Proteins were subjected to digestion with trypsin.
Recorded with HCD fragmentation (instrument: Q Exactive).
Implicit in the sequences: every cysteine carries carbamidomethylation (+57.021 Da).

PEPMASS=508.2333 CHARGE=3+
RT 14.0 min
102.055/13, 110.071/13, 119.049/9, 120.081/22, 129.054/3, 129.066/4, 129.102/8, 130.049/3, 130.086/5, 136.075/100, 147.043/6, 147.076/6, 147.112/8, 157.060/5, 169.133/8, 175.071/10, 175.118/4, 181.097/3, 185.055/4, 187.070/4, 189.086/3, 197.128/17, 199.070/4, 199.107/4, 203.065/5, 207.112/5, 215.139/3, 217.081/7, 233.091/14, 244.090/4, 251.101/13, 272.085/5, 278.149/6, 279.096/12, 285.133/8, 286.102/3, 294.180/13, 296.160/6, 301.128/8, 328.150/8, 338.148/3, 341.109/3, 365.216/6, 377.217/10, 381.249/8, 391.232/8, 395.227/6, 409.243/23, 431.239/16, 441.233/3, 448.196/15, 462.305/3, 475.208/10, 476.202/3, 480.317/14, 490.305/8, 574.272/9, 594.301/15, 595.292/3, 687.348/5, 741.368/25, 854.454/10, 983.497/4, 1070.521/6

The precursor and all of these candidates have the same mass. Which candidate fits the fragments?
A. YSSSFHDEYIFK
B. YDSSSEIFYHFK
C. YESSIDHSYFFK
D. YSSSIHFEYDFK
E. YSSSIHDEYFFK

Candidate B: YDSSSEIFYHFK. Matches (b and y ions) = 3 for A, 9 for B, 2 for C, 3 for D and 3 for E.

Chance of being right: 0.99
Peak labels:
* 147.11 = y1
* 294.18 = y2
* 431.24 = y3
* 594.30 = y4
* 741.37 = y5
* 854.45 = y6
* 983.50 = y7
* 1070.52 = y8
* 279.10 = b2
* 129.10 = y1-H2O
* 130.09 = y1-NH3
* 251.10 = a2
* 147.08 = internal SS-CO
* 157.06 = internal SS-H2O
* 175.07 = internal SS
* 185.06 = internal DS-H2O
* 189.09 = internal SE-CO
* 199.07 = internal SE-H2O
* 203.07 = internal DS
* 217.08 = internal SE
* 285.13 = internal HF
* 301.13 = internal YH
* 448.20 = internal FYH
* 102.06 = immonium E
* 110.07 = immonium H
* 120.08 = immonium F
* 136.08 = immonium Y